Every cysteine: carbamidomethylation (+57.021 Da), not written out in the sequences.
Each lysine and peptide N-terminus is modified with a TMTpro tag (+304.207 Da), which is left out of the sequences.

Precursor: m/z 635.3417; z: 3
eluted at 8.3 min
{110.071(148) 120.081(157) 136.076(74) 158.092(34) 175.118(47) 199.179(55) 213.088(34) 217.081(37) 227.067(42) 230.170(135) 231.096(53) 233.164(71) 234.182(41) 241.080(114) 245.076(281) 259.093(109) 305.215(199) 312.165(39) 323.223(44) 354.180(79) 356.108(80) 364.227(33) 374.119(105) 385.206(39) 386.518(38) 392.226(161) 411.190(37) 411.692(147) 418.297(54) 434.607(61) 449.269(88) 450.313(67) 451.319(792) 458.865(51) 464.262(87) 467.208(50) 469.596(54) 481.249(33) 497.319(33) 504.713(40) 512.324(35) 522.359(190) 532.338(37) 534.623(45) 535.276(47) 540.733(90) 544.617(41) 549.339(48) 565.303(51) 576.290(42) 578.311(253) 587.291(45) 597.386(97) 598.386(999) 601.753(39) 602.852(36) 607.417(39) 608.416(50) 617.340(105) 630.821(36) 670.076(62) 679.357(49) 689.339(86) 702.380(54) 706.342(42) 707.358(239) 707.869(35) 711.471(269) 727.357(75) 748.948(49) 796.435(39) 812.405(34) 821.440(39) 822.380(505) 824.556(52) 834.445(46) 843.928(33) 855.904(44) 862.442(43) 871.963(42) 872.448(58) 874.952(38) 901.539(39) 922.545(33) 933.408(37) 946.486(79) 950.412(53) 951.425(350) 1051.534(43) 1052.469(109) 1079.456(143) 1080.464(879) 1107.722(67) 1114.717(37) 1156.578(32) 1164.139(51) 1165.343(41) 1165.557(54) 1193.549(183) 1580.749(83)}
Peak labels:
  451.319 y1 +K
  598.386 y2 +F
  711.471 y3 +L
  824.556 y4 +I
  449.269 b2 +SG
  578.311 b3 +E
  707.358 b4 +E
  822.380 b5 +D
  951.425 b6 +E
  1080.464 b7 +E
  1193.549 b8 +I
  689.339 b4-H2O
  933.408 b6-H2O
  679.357 a4
  1052.469 a7
  1165.557 a8
  217.081 int(ED-CO)
  227.067 int(ED-H2O)
  231.096 int(EE-CO)
  241.080 int(EE-H2O)
  245.076 int(ED)
  259.093 int(EE)
  356.108 int(EED-H2O)
  374.119 int(EED)
  120.081 imm F
  305.215 intact tag
Ranked matches: {"SGEEDEEILFK": "99%"}
PTMs: only the fixed ones; Chemical formula: C72[13C]14H136N14[15N]4O29; Share of listed intensity explained: 59%; Taxon: Homo sapiens; Measured neutral mass: 1903.003 Da; Order not fixed by the main ion series: S1-G2

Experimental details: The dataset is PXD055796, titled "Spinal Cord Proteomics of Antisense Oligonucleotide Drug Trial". Sample species: Homo sapiens. Conditions of this sample: run type: fraction series; material: spinal cord tissue; extract: high-pH reversed-phase peptide fraction; fraction: 43. Cleavage enzyme: trypsin. Run on Orbitrap Astral, fragmented with HCD.